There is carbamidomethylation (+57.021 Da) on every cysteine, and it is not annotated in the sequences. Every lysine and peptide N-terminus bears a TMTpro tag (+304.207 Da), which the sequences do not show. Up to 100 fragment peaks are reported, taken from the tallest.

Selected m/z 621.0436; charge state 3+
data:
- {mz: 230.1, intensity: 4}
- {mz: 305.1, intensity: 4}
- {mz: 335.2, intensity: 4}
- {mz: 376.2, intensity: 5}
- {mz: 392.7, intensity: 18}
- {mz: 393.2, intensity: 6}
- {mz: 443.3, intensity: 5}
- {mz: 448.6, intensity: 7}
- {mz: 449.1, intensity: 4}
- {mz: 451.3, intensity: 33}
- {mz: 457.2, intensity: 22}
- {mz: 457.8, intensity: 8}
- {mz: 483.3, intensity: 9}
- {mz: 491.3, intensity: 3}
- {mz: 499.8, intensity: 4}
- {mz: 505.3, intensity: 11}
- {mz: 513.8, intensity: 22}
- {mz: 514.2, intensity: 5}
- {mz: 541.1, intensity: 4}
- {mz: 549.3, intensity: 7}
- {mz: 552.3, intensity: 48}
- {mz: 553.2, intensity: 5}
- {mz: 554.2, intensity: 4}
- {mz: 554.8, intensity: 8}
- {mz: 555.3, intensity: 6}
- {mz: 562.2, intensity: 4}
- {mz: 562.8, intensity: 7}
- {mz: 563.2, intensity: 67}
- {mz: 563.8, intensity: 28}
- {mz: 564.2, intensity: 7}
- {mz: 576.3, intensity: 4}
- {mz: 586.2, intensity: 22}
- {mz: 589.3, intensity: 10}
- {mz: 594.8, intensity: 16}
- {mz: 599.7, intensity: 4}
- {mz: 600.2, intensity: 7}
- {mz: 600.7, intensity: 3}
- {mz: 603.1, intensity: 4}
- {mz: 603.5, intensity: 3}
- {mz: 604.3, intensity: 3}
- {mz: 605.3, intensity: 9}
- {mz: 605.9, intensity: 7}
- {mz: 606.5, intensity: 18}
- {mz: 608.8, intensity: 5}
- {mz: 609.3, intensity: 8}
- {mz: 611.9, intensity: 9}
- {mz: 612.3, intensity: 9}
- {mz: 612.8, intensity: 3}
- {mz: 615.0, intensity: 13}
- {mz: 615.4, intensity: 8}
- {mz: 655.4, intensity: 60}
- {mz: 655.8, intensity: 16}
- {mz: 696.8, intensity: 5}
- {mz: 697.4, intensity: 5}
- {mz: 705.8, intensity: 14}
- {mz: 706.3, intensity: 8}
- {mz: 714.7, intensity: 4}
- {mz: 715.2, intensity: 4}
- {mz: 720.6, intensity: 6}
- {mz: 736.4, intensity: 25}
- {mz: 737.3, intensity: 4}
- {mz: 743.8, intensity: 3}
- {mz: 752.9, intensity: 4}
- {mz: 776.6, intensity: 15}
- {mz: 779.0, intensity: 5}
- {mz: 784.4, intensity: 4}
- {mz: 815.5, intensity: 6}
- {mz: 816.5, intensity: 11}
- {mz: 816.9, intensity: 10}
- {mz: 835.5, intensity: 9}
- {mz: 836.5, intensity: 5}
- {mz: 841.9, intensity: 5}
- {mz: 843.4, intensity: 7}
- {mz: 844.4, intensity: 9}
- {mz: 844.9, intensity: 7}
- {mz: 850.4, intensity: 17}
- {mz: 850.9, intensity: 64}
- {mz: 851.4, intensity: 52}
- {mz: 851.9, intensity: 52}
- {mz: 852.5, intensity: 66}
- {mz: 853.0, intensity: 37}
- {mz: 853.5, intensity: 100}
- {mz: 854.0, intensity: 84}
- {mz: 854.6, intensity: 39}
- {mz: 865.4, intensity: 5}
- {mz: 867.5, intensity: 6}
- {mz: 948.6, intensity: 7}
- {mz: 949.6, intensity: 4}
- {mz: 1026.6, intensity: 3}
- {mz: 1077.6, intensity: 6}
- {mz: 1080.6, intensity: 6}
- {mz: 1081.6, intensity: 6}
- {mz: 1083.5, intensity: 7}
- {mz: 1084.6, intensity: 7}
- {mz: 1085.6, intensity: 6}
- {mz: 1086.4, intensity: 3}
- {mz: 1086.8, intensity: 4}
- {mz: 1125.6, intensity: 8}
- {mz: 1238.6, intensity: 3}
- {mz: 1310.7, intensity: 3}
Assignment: AHRDEIVLATK
Probability: 0.99
Mass error: +0.6 ppm; Intensity explained: 31%; Backbone bonds with an ion: 8 of 10; Protein's organism: Streptomyces formicae
Annotation:
- 376.2: b1
- 392.7: b4++
- 451.3: y1
- 457.2: b5++
- 505.3: b6-NH3++ or b6-H2O++
- 513.8: b6++
- 552.3: y2
- 553.2: y2 M+1
- 563.2: b7++
- 605.3: y3-H2O
- 606.5: y3-NH3
- 615.0: precursor-H2O+++
- 655.4: b9++
- 705.8: b10++
- 736.4: y4
- 737.3: y4 M+1
- 784.4: b4
- 835.5: y5
- 836.5: y5 M+1
- 948.6: y6
- 949.6: y6 M+1
- 1026.6: b6
- 1077.6: y7
- 1125.6: b7
- 1238.6: b8

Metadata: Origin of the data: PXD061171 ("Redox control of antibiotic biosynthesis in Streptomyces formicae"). This sample is of Streptomyces formicae origin. The sample: material: whole-cell biomass; medium: SFM agar; time: 5 days growth. Proteins were subjected to digestion with trypsin. The measurements used Orbitrap Eclipse as the mass spectrometer and CID for fragmentation. Low-resolution MS/MS; allow 0.5 m/z on fragment masses.